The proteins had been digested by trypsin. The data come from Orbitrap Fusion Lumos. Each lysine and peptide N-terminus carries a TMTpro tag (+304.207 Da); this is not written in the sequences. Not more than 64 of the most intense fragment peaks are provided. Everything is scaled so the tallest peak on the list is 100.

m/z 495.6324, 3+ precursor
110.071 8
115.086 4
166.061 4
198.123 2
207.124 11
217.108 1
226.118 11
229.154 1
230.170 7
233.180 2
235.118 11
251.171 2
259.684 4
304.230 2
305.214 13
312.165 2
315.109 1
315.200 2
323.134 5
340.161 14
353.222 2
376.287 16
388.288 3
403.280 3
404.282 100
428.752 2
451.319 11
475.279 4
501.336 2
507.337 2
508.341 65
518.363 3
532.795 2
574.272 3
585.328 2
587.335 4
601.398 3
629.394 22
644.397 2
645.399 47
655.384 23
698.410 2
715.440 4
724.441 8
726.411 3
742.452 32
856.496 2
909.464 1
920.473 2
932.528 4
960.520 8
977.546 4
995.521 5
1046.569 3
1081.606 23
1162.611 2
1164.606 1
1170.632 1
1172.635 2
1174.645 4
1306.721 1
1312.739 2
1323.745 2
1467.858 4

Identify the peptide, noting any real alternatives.
VPQNPHGK
Assignment confidence: 0.99

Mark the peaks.
110.071 (imm. H) | 198.123 (int PQ-CO) | 207.124 (int PH-CO) | 226.118 (int PQ) | 235.118 (int PH) | 305.214 (tag ion) | 340.161 (int PQN) | 376.287 (a1) | 404.282 (b1) | 428.752 (y5++) | 451.319 (y1) | 501.336 (b2) | 508.341 (y2) | 532.795 (y7-NH3++) | 574.272 (int PQNPH) | 601.398 (a3) | 629.394 (b3) | 645.399 (y3) | 724.441 (y4-H2O) | 726.411 (b4-NH3) | 742.452 (y4) | 856.496 (y5) | 960.520 (b6-NH3) | 977.546 (b6) | 1081.606 (y7)

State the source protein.
Nucleolin (Ncl, P09405), residues 515 to 522.

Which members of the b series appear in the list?
b1, b2, b3 and b6.